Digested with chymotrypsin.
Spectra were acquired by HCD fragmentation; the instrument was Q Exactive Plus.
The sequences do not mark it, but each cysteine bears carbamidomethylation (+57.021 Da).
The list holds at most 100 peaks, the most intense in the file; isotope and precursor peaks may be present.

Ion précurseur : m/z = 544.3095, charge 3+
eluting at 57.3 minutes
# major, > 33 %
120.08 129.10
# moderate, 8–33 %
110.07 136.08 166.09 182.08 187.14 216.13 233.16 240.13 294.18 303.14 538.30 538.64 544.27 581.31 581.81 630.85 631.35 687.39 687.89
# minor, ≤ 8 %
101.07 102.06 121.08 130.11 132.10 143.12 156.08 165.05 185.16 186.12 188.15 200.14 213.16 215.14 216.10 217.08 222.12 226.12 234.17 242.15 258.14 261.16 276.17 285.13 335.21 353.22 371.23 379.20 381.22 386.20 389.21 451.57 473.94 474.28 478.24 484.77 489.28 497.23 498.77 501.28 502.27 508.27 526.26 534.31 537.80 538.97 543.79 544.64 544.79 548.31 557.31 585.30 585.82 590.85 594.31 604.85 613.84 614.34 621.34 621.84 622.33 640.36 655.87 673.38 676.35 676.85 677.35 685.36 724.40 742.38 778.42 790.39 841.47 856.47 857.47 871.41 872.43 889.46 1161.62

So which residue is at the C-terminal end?
F, that is, phenylalanine.

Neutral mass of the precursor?
1629.907 Da [(m/z − 1.00728) × 3].

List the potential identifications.
EKIVSGKVRFPSHF, 90%

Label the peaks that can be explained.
[(166.09, "y1"), (303.14, "y2"), (889.46, "y7"), (537.80, "y9^2+"), (1161.62, "y10"), (581.31, "y10^2+"), (630.85, "y11^2+"), (687.39, "y12^2+"), (258.14, "b2"), (371.23, "b3"), (285.13, "y2-18"), (622.33, "y11-17^2+"), (240.13, "b2-18"), (353.22, "b3-18"), (102.06, "a1"), (538.30, "precursor-18^3+"), (110.07, "immonium H"), (120.08, "immonium F"), (121.08, "immonium F M+1"), (538.64, "precursor-18^3+ M+1"), (538.97, "precursor-18^3+ M+2"), (581.81, "y10^2+ M+1"), (631.35, "y11^2+ M+1"), (687.89, "y12^2+ M+1")]